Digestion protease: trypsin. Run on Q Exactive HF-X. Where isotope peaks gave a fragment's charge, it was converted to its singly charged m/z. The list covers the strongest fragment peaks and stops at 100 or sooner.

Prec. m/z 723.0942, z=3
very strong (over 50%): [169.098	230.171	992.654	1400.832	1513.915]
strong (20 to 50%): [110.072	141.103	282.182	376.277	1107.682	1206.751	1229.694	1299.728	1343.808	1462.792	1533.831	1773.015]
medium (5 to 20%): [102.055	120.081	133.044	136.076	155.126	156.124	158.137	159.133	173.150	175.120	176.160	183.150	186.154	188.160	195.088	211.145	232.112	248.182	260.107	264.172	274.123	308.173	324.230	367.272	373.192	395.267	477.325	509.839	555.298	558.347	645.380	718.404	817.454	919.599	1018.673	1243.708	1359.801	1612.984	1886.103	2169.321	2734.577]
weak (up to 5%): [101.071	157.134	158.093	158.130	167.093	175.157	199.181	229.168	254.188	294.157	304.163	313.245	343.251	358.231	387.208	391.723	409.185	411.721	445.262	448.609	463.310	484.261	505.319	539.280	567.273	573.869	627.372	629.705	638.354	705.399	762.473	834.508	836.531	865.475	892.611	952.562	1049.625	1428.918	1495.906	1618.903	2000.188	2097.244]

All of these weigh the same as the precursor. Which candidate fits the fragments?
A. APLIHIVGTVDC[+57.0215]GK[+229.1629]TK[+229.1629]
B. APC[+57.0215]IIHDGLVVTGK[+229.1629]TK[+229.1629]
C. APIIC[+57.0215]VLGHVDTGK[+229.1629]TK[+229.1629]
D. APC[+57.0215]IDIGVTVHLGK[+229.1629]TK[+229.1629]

APIIC[+57.0215]VLGHVDTGK[+229.1629]TK[+229.1629], option C. b and y ion matches: 7 for A, 6 for B, 15 for C and 3 for D.

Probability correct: 99%
Annotation:
| m/z | ion |
|---|---|
| 376.28 | y1 |
| 477.33 | y2 |
| 992.65 | y5 |
| 1107.68 | y6 |
| 1206.75 | y7 |
| 1343.81 | y8 |
| 1400.83 | y9 |
| 1513.92 | y10 |
| 1612.98 | y11 |
| 1773.02 | y12 |
| 1886.10 | y13 |
| 169.10 | b2 |
| 282.18 | b3 |
| 395.27 | b4 |
| 555.30 | b5 |
| 1495.91 | y10-H2O |
| 264.17 | b3-H2O |
| 141.10 | a2 |
| 254.19 | a3 |
| 367.27 | a4 |
| 167.09 | internal-GH-CO |
| 183.15 | internal-PI-CO |
| 195.09 | internal-GH |
| 211.15 | internal-PI |
| 232.11 | internal-C[+57.0215]V-CO |
| 260.11 | internal-C[+57.0215]V |
| 274.12 | internal-IC[+57.0215] |
| 294.16 | internal-GHV |
| 308.17 | internal-LGH |
| 324.23 | internal-PII |
| 373.19 | internal-IC[+57.0215]V |
| 387.21 | internal-IIC[+57.0215] |
| 409.19 | internal-GHVD |
| 484.26 | internal-PIIC[+57.0215] |
| 110.07 | immonium H |
| 133.04 | immonium C(cam) |
| 230.17 | whole tag |